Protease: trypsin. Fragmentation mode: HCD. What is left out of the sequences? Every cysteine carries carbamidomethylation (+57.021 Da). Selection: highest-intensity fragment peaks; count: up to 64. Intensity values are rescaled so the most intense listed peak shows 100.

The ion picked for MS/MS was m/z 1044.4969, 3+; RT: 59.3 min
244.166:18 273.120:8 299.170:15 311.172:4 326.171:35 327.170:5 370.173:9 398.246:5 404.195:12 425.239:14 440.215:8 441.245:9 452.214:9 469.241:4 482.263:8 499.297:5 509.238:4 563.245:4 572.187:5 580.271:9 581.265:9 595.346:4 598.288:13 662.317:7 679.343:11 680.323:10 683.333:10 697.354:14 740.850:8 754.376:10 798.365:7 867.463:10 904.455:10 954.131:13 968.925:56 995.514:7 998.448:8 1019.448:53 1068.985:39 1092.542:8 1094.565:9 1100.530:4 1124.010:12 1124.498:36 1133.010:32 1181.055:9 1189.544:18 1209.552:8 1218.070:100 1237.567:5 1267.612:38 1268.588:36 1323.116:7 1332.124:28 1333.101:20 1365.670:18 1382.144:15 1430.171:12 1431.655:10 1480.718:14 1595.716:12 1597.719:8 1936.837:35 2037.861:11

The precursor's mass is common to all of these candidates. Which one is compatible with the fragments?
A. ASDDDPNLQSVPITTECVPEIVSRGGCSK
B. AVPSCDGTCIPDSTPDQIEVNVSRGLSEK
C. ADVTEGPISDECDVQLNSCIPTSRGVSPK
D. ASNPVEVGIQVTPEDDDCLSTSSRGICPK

Candidate D. Looking at matched b and y ions, we get 2 for A, 1 for B, 2 for C and 29 for D.

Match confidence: 99%
Peak annotations: 244.166 = y2; 273.120 = b3; 299.170 = internal GIQ; 311.172 = internal NPV; 326.171 = internal PVE; 370.173 = b4; 404.195 = y3; 425.239 = internal PVEV; 440.215 = internal NPVE; 441.245 = a5; 452.214 = b5-NH3; 469.241 = b5; 482.263 = internal PVEVG; 572.187 = internal PEDDD; 580.271 = b6-H2O; 581.265 = b6-NH3; 595.346 = internal PVEVGI; 598.288 = b6; 679.343 = b7-H2O; 680.323 = b7-NH3; 683.333 = y12(2+); 697.354 = b7; 740.850 = y13(2+); 754.376 = b8; 798.365 = y14(2+); 867.463 = b9; 904.455 = y8; 968.925 = y17(2+); 995.514 = b10; 1019.448 = y18(2+); 1068.985 = y19(2+); 1092.542 = y10; 1094.565 = b11; 1124.010 = y20-H2O(2+); 1124.498 = y20-NH3(2+); 1133.010 = y20(2+); 1181.055 = y21-NH3(2+); 1189.544 = y21(2+); 1209.552 = y22-NH3(2+); 1218.070 = y22(2+); 1267.612 = y23(2+); 1323.116 = y24-H2O(2+); 1332.124 = y24(2+); 1365.670 = y12; 1430.171 = y26(2+); 1595.716 = y14; 1936.837 = y17; 2037.861 = y18